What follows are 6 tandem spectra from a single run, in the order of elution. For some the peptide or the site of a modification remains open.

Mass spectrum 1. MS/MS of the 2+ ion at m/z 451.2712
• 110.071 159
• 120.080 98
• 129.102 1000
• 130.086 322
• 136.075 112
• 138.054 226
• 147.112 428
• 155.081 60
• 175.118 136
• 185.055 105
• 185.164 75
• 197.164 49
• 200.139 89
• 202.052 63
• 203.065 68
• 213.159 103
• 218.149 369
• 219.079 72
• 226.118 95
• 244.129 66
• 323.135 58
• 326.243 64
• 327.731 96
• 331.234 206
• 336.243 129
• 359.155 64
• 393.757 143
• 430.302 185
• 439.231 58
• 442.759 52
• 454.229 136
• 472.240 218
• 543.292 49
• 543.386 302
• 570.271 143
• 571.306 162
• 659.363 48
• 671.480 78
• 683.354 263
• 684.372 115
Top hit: KDDLVIAK
Match confidence: 95%
Molecular formula: C40H72N10O13 | Stretches of unproven order: K1-D2
Fragment assignments: y1 at 147.112, y2 at 218.149, y3 at 331.234, y4 at 430.302, y5 at 543.386, b2 at 244.129, b3 at 359.155, b4 at 472.240, b5 at 571.306, y1-H2O at 129.102, y1-NH3 at 130.086, y2-H2O at 200.139, b2-H2O at 226.118, b4-H2O at 454.229, precursor-NH3++ at 442.759, internal LV-CO at 185.164, internal LV at 213.159, internal LVI at 326.243

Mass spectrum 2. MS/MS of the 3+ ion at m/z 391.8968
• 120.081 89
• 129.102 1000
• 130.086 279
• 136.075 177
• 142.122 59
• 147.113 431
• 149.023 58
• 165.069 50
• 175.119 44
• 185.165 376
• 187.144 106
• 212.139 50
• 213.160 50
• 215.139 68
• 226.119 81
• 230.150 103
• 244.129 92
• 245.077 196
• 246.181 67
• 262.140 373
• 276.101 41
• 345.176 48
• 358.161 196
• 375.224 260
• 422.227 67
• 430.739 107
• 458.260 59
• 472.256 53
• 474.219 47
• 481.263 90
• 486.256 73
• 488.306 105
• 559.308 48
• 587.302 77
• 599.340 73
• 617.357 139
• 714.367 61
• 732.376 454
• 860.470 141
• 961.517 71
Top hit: LVTDKELIDK
Match confidence: 95%
Molecular formula: C52H92N12O18 | Stretches of unproven order: L1-V2, D4-E6
Fragment assignments: y1 at 147.113, y2 at 262.140, y3 at 375.224, y4 at 488.306, y7 at 860.470, y7++ at 430.739, y8 at 961.517, y8++ at 481.263, b2 at 213.160, y1-H2O at 129.102, y1-NH3 at 130.086, y2-H2O at 244.129, y5-H2O at 599.340, y7-NH3++ at 422.227, y8-H2O++ at 472.256, a2 at 185.165, internal TDK at 345.176, internal TDKE at 474.219, internal DKEL at 486.256

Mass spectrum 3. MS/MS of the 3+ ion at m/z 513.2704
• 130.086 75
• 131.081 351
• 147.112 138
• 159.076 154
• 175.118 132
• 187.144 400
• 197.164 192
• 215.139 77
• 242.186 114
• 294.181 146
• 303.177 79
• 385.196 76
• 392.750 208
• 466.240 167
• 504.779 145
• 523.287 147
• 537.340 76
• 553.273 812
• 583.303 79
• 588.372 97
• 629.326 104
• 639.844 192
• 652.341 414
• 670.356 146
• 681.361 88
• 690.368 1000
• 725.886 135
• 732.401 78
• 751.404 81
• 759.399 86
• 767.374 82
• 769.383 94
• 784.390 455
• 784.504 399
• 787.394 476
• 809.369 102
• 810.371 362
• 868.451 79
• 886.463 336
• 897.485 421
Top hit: SATLREEVVSYQR
Match confidence: 99%
Molecular formula: C65H108N20O23 | Stretches of unproven order: R5-E7
Fragment assignments: y1 at 175.118, y2 at 303.177, y3 at 466.240, y4 at 553.273, y5 at 652.341, y6 at 751.404, y9++ at 583.303, y10++ at 639.844, y11++ at 690.368, y12++ at 725.886, b2 at 159.076, b7 at 787.394, b8 at 886.463, y11-H2O++ at 681.361, b7-H2O at 769.383, b7-H2O++ at 385.196, b8-H2O at 868.451, a2 at 131.081, a7 at 759.399, internal TL-CO at 187.144, internal TL at 215.139

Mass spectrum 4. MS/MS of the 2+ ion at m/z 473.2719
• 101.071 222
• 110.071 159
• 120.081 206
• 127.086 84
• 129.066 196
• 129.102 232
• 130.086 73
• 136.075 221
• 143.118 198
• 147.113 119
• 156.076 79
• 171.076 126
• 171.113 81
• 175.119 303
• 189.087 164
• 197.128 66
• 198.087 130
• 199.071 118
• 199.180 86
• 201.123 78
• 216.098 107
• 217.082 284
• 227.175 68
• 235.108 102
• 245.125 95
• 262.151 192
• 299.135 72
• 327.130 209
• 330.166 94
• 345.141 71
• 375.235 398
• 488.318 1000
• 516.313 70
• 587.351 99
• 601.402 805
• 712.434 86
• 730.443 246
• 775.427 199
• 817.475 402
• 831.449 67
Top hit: GASEIILSR
Match confidence: 99%
Molecular formula: C40H72N12O14 | Stretches of unproven order: G1-A2
Fragment assignments: y1 at 175.119, y2 at 262.151, y3 at 375.235, y4 at 488.318, y5 at 601.402, y6 at 730.443, y7 at 817.475, b2 at 129.066, b3 at 216.098, b4 at 345.141, y2-NH3 at 245.125, y6-H2O at 712.434, b3-H2O at 198.087, b4-H2O at 327.130, a2 at 101.071, internal SE-CO at 189.087, internal SE-H2O at 199.071, internal II-CO at 199.180, internal LS at 201.123, internal SE at 217.082, internal II at 227.175, internal SEI at 330.166

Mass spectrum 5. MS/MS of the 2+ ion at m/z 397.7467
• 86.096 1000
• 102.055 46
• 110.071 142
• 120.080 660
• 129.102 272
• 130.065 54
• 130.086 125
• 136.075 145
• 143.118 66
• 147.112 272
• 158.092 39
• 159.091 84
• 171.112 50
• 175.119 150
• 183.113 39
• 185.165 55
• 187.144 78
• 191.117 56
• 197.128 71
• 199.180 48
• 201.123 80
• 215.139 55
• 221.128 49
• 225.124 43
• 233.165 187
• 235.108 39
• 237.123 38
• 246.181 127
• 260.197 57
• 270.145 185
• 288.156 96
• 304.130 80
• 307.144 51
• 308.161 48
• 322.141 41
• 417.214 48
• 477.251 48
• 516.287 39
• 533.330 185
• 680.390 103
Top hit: unassigned

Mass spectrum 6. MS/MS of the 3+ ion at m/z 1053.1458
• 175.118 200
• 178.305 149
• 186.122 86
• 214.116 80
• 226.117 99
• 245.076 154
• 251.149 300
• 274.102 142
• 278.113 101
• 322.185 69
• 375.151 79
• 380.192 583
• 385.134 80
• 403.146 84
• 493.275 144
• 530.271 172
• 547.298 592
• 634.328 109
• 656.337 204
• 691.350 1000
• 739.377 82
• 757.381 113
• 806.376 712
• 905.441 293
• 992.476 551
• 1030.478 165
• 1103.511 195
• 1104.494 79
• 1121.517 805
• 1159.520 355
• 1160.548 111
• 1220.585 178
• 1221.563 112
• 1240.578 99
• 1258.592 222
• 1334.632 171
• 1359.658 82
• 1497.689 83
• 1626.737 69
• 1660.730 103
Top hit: no peptide assigned

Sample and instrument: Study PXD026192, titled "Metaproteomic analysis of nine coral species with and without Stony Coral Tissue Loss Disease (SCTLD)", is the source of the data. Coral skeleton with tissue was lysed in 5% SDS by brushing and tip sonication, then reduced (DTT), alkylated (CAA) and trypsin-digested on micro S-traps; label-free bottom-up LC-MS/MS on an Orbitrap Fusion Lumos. The sample: organism: Dichocoenia stokesii; material: coral nubbin (tissue with skeleton). The protease here was trypsin. Measured on Orbitrap Fusion Lumos.